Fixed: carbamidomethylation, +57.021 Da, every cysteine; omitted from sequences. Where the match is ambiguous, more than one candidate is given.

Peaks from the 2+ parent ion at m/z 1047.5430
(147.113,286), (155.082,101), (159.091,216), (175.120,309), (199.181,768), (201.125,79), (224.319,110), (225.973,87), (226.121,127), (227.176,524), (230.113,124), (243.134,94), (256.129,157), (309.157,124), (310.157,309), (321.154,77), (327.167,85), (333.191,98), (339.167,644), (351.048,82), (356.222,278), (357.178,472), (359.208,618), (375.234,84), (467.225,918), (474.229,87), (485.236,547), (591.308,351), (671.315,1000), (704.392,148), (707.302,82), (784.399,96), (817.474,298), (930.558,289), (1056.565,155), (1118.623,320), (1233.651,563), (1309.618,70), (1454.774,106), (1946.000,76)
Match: LLEYDNIDGMILLSELSR (confident)
Calculated mass: 2093.0715 Da | Mass error: -0.0 ppm | Bonds covered: 10 of 17 | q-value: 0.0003 | Protein's organism: Sordaria macrospora | Order not fixed by the main ion series: Y4-I7, G9-M10, S14-E15, L16-S17
Fragment ions:
175.12,y1
199.18,a2
227.18,b2
356.22,b3
375.23,y3
591.31,y5
704.39,y6
817.47,y7
930.56,y8
1118.62,y10
1233.65,y11

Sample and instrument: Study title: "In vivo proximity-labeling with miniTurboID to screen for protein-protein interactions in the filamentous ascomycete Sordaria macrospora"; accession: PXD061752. Taxon: Sordaria macrospora. Proximity labeling (BioID) with a smaller miniTurboID biotin ligase was tested in the filamentous fungus Sordaria macrospora, using the STRIPAK interactor SCI1 as bait. Strains expressing SCI1-TurboID, SCI1-miniTurboID (complementing a sci1 deletion) or free TurboID (control) were grown in three biological replicates, and biotinylated proteins were enriched and identified by label-free LC-MS. Sample details: material: mycelium, biotin affinity-enriched proteins; medium: Biomalt maize medium. Enzymatic digestion was performed using trypsin. For these measurements the instrument was Q Exactive HF. These are deconvoluted peaks, so an ion of higher charge, the precursor included, can appear at its 1+ m/z.